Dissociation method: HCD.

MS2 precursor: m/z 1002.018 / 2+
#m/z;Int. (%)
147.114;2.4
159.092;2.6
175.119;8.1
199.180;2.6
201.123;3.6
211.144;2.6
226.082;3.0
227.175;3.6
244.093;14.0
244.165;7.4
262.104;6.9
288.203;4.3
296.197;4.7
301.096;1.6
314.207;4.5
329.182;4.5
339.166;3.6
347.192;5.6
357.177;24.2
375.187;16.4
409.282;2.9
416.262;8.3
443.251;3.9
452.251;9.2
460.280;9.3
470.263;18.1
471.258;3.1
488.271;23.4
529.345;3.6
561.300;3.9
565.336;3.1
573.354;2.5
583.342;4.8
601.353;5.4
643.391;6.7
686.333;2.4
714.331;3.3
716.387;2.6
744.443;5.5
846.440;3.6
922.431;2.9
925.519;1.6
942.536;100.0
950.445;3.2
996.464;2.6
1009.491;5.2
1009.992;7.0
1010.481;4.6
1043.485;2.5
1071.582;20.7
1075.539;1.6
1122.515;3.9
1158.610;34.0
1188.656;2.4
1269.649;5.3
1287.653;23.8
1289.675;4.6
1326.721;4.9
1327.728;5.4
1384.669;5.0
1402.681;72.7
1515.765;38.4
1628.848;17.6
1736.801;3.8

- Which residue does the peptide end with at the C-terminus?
  Arginine, written R.

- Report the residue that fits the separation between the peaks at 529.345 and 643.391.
  Gap 114.046: asparagine (N), residue mass 114.043.

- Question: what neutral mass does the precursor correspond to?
  Neutral mass: 2002.021 Da; formula: (m/z − 1.00728) × 2.

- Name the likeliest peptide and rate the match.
  SSSILIDESEPTTNIQIR
Certainty: firm

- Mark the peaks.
  * 942.54 = y8
* 1402.68 = y12
* 1515.77 = y13
* 1158.61 = y10
* 357.18 = b4-H2O
* 1287.65 = y11
* 488.27 = b5
* 1071.58 = y9
* 470.26 = b5-H2O
* 1628.85 = y14
* 375.19 = b4
* 244.09 = b3-H2O
* 416.26 = y3
* 175.12 = y1
* 262.10 = b3
* 643.39 = y5
* 347.19 = a4
* 744.44 = y6
* 601.35 = b6
* 1269.65 = y11-H2O
* 1384.67 = y12-H2O
* 583.34 = b6-H2O
* 296.20 = int SIL-H2O
* 314.21 = int SIL
* 329.18 = int TNI
* 288.20 = y2
* 227.18 = int IL
* 201.12 = int SI
* 529.35 = y4
* 199.18 = int IL-CO
* 716.39 = b7
* 1043.49 = b10-H2O

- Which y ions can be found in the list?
  y1, y2, y3, y4, y5, y6, y8, y9, y10, y11, y12, y13 and y14.

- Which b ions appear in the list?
  b3, b4, b5, b6 and b7.